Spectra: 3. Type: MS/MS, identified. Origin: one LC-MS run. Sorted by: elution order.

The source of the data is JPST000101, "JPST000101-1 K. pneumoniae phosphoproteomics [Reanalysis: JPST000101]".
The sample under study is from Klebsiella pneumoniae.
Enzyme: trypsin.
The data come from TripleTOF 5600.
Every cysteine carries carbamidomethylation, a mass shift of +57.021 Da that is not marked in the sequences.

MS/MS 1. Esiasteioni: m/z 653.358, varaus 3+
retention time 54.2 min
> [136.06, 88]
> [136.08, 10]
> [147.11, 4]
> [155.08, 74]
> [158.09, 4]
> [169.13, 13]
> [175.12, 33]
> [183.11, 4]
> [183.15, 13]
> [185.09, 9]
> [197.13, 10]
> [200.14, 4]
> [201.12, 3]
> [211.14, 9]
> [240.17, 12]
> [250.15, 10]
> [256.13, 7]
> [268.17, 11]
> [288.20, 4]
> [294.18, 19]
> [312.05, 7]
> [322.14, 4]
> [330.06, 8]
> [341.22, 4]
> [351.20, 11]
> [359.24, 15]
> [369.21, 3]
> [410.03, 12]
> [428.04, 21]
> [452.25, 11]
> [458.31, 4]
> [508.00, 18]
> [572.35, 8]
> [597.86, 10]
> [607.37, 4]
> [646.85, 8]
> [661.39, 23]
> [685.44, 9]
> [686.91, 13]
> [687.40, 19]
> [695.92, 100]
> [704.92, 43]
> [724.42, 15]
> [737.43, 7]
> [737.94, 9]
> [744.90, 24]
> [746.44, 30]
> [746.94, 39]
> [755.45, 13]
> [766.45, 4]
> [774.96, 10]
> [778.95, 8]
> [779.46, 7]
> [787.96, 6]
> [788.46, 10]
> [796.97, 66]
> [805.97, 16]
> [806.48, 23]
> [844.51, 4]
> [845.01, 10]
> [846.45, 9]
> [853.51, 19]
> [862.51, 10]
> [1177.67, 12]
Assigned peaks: y14-98^2 (695.92) | b2 (155.08) | y16-98^2 (796.97) | y15-98^2+i (746.94) | y1 (175.12) | y15-98^2 (746.44) | y14^2 (744.90) | y17-98^2 (853.51) | y3 (359.24) | int(PL-28) (183.15) | int(PV-28) (169.13) | a3 (240.17) | b5-18 (452.25) | b3 (268.17) | b4-18 (351.20) | y12-98^2 (597.86) | b3-18 (250.15) | int(PV) (197.13) | int(PL) (211.14) | y6 (685.44) | y12^2 (646.85) | y5 (572.35) | y2 (288.20) | a4 (341.22) | y4 (458.31) | y1-17 (158.09) | b4 (369.21)
Call: GPLTTPVGGGIRS[Phospho]LNVALR, 99%

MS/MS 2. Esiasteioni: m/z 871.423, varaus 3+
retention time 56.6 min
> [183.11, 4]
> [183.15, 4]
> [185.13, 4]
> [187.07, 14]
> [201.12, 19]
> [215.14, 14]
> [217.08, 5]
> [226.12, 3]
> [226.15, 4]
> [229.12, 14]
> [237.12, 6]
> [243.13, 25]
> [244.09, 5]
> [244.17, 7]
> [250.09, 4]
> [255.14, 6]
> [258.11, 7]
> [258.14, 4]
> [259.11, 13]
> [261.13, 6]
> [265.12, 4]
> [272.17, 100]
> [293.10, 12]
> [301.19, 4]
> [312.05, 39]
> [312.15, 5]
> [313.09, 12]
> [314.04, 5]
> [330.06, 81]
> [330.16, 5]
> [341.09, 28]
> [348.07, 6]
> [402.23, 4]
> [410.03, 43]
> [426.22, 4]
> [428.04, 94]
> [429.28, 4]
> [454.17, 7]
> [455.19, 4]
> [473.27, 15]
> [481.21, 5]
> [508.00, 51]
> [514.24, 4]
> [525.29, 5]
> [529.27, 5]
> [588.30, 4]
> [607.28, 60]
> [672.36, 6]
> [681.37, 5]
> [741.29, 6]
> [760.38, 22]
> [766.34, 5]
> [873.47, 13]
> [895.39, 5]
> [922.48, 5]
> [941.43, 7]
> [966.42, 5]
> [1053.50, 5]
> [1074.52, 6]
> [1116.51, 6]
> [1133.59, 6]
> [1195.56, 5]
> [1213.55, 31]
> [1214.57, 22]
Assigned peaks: y11^2 (607.28) | y11 (1213.55) | b2 (243.13) | y8 (760.38) | y5 (473.27) | a2 (215.14) | y9 (873.47) | int(ADA) (258.11) | int(LPY[Phospho]) (454.17) | y2 (244.17) | int(PY[Phospho]ITAD) (741.29) | y10 (1116.51) | int(ELS-18) (312.15) | int(ELS) (330.16) | y3 (301.19) | y6 (588.30) | y2-18 (226.15) | y4 (402.23)
Call: IELSSAQQTDVNLPY[Phospho]ITADATGPK, 90%

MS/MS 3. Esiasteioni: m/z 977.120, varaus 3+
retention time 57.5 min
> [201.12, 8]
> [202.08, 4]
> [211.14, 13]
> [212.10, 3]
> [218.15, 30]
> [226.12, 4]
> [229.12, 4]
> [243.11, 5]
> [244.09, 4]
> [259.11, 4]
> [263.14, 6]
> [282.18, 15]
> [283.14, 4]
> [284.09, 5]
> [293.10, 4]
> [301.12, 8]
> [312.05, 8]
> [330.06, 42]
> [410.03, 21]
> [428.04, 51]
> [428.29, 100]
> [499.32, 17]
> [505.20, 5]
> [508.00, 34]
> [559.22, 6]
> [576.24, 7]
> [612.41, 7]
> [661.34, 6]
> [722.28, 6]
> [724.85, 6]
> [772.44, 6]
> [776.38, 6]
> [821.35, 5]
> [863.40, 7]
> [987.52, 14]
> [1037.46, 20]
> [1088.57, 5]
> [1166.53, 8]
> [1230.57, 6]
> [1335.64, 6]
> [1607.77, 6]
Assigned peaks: y4 (428.29) | y2 (218.15) | y5 (499.32) | int(LAP) (282.18) | y9 (987.52) | int(PL) (211.14) | int(GQD) (301.12) | y2-17 (201.12) | b6 (576.24) | y6 (612.41) | y12 (1335.64) | b7-17 (722.28) | y7 (772.44) | b6-17 (559.22) | y15 (1607.77) | b3 (243.11) | y10 (1088.57) | b5 (505.20) | int(QD) (244.09) | int(DI) (229.12) | int(SN) (202.08)
Call: GANFDAYAGQDIVSNASCTTNCLAPLAK, 90%